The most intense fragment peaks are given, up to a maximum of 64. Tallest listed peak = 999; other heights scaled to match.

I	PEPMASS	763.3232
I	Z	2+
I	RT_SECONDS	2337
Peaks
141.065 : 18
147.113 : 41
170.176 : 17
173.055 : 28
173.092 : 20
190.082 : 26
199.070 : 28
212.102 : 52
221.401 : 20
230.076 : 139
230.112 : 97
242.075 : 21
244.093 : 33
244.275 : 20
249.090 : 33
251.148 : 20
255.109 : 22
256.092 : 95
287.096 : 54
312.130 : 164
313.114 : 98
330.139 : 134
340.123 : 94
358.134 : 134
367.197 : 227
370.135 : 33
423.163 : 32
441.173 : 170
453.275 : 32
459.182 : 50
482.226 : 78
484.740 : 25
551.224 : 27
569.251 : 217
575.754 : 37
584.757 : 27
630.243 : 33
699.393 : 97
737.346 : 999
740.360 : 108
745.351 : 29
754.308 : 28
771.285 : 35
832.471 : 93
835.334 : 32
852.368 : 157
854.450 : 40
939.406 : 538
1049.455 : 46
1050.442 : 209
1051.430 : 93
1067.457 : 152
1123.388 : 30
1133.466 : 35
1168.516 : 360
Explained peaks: 147.113 is y1, 367.197 is y3, 482.226 is y4, 569.251 is y5, 737.346 is y7, 852.368 is y8, 939.406 is y9, 1067.457 is y10, 1168.516 is y11, 584.757 is y11²⁺, 230.076 is b3, 287.096 is b4, 358.134 is b5, 459.182 is b6, 835.334 is y8-NH3, 1049.455 is y10-H2O, 1050.442 is y10-NH3, 575.754 is y11-H2O²⁺, 340.123 is b5-H2O, 441.173 is b6-H2O, 771.285 is b9-H2O, 330.139 is a5, 754.308 is prec-H2O²⁺, 173.055 is internal GD, 173.092 is internal AT, 212.102 is internal TQ-H2O, 230.112 is internal TQ, 244.093 is internal DGA
Assignment: GGDGATQSDPASDGYK (very high)
Elemental formula: C61H92N18O28; Theoretical neutral mass: 1524.6328 Da; Backbone bonds with an ion: 11 of 15; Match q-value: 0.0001; Protein's organism: Rattus norvegicus

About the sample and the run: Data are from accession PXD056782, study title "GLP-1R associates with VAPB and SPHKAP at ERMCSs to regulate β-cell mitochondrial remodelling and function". Taxonomy: Rattus norvegicus. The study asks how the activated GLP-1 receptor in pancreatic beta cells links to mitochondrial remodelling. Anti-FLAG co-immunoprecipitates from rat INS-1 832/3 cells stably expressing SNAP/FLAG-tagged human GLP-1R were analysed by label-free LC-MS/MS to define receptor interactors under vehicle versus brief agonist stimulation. Experimental condition: material: beta cell line (insulinoma cells); extract: anti-FLAG co-immunoprecipitate, on-bead tryptic digest. The digesting enzyme was trypsin. These are HCD spectra acquired on Q Exactive.